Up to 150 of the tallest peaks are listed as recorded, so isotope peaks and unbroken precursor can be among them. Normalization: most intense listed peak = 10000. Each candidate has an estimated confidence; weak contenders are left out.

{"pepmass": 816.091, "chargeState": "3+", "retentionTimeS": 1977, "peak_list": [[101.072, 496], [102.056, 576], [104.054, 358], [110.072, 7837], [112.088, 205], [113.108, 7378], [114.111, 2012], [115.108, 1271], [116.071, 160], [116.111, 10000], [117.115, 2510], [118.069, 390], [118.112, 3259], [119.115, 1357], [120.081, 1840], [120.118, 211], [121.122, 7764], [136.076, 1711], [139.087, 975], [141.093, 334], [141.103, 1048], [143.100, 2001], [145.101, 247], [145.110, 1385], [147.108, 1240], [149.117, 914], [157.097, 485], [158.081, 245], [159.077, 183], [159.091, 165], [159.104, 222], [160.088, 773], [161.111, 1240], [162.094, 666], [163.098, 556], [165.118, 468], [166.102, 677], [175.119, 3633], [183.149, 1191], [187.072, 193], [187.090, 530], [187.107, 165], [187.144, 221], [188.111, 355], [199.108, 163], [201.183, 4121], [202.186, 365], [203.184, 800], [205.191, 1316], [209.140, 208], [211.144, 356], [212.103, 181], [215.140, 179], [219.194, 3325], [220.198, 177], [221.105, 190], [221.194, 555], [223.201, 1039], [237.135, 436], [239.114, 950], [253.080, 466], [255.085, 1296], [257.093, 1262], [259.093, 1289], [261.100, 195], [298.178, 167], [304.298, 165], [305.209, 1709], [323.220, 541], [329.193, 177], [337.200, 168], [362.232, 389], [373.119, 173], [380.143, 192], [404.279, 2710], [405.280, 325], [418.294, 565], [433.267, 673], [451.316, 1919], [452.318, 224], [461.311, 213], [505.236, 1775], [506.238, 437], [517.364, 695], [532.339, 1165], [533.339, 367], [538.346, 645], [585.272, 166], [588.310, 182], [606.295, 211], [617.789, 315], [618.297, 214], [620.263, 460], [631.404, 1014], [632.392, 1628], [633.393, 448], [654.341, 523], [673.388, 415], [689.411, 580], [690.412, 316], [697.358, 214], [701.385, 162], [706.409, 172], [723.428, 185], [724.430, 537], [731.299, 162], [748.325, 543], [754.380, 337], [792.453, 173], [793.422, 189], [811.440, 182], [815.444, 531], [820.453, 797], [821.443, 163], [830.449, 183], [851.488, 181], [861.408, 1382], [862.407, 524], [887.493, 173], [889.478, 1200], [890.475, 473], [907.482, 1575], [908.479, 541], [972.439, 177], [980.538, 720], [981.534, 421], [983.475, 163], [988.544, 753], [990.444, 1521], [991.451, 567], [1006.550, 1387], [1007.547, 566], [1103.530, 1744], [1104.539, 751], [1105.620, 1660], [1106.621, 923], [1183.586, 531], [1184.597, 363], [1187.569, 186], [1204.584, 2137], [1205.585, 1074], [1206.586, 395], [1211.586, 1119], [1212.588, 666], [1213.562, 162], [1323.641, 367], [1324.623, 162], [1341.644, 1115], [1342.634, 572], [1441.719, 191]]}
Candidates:
1. [iTRAQ8plex]-VLDGMSVVHTIELQDTNDR: firm, 99%
PTMs: an iTRAQ 8-plex tag on the N-terminus
Monoisotopic mass: 2445.2476 Da
Cleavages seen: 16 of 18
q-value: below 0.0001
Taxon: Acanthochromis polyacanthus
Order not shown by the fragments: T16-D18
Ion assignments: imm Q = 101.072, imm E = 102.056, imm M = 104.054, imm H = 110.072, imm R-NH3 = 112.088, reporter ion = 113.108, reporter ion = 114.111, reporter ion = 115.108, reporter ion = 116.111, reporter ion = 117.115, reporter ion = 118.112, reporter ion = 119.115, reporter ion = 120.118, reporter ion = 121.122, y1 = 175.119, int(SV) = 187.107, int(TI-CO) = 187.144, int(VH-CO) = 209.140, int(TI) = 215.140, int(VH) = 237.135, int(HT) = 239.114, b1 = 404.279, b1 isotope = 405.280, y4 = 505.236, y4 isotope = 506.238, b2 = 517.364, y5 = 620.263, b3 = 632.392, b3 isotope = 633.393, b4 = 689.411, b4 isotope = 690.412, y6-NH3 = 731.299, y6 = 748.325, a5 = 792.453, b12++ = 793.422, b5 = 820.453, y7 = 861.408, y7 isotope = 862.407, b6-H2O = 889.478, b6-H2O isotope = 890.475, b6 = 907.482, b6 isotope = 908.479, y8-H2O = 972.439, b7-H2O = 988.544, y8 = 990.444, y8 isotope = 991.451, b7 = 1006.550, b7 isotope = 1007.547, y9 = 1103.530, y9 isotope = 1104.539, b8 = 1105.620, b8 isotope = 1106.621, y10-NH3 = 1187.569, y10 = 1204.584, y10 isotope = 1205.585, y10 2nd isotope = 1206.586, y11-H2O = 1323.641, y11-NH3 = 1324.623, y11 = 1341.644

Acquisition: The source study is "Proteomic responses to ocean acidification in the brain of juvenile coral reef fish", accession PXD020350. The sample comes from Acanthochromis polyacanthus. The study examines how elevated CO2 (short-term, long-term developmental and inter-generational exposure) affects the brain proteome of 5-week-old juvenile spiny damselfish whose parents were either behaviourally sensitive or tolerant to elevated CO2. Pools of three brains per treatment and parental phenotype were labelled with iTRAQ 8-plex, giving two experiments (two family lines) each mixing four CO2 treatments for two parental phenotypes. The protease here was trypsin. Analysis was carried out on Q Exactive HF.